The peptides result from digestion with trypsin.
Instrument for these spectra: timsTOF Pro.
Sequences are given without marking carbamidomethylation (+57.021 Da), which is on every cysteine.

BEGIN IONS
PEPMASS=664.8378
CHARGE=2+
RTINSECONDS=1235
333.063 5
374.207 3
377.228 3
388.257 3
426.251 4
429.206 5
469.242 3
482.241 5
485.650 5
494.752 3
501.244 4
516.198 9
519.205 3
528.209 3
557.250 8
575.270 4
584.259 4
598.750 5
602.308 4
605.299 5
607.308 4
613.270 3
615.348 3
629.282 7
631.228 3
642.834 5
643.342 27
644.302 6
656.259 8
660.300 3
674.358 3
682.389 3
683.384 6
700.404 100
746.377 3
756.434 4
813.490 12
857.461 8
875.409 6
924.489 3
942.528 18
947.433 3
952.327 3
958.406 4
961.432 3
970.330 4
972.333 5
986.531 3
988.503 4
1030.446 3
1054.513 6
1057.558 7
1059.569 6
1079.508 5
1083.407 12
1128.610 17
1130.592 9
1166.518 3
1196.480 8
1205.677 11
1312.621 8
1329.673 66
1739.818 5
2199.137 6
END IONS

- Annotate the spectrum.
  388.26 [y4], 700.40 [y7], 813.49 [y8], 942.53 [y9], 1057.56 [y10], 516.20 [b5], 629.28 [b6], 1054.51 [b10], 682.39 [y7-H2O], 683.38 [y7-NH3]

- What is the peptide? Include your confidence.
    AQ[Deamidated]ADELPSQLAGK (prob. 98%)

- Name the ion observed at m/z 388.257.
  m/z 388.257 is labelled y4, which refers to the last 4 residues (LAGK), charge 1+.

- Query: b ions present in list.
  b5, b6 and b10.

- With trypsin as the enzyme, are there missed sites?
  Zero.

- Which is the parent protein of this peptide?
  AP-2 complex subunit alpha (AM588_10003285, W2JM12), residues 807 to 819 (shared; other genes: 1).